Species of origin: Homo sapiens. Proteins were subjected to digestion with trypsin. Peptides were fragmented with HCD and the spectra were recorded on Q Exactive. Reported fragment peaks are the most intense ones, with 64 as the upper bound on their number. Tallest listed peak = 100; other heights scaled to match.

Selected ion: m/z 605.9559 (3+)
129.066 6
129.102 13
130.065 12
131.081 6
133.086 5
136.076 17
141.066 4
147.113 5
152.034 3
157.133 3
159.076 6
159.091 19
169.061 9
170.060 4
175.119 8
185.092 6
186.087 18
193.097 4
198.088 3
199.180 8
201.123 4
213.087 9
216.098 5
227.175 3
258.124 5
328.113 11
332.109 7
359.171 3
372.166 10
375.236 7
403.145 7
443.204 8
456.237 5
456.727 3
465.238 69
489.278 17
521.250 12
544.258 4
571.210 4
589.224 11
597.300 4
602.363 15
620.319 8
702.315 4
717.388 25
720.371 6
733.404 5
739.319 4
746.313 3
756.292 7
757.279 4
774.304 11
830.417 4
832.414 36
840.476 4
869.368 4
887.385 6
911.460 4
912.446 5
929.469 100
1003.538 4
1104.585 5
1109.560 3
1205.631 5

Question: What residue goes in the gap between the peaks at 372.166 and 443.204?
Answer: It works out to 71.038, which fits alanine (A) (residue mass 71.037).

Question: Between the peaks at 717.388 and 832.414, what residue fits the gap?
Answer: Taking the difference yields 115.026, in agreement with aspartate (D), residue mass 115.027.

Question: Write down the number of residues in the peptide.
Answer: Length: 16 residues.

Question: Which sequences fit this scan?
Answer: GQWATDDIPDDLNSIR (prob. 99%)

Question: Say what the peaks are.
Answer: 175.12 [y1+], 375.24 [y3+], 489.28 [y4+], 602.36 [y5+], 717.39 [y6+], 832.41 [y7+], 929.47 [y8+], 465.24 [y8++], 544.26 [y14+++], 186.09 [b2+], 372.17 [b3+], 443.20 [b4+], 774.30 [b7+], 887.39 [b8+], 911.46 [y8-H2O+], 912.45 [y8-NH3+], 456.24 [y8-H2O++], 456.73 [y8-NH3++], 169.06 [b2-NH3+], 756.29 [b7-H2O+], 757.28 [b7-NH3+], 746.31 [a7+], 185.09 [internal PD-CO], 201.12 [internal SI], 213.09 [internal PD], 258.12 [internal WA], 328.11 [internal PDD], 332.11 [internal TDD], 359.17 [internal WAT], 403.15 [internal ATDD], 159.09 [imm(W)]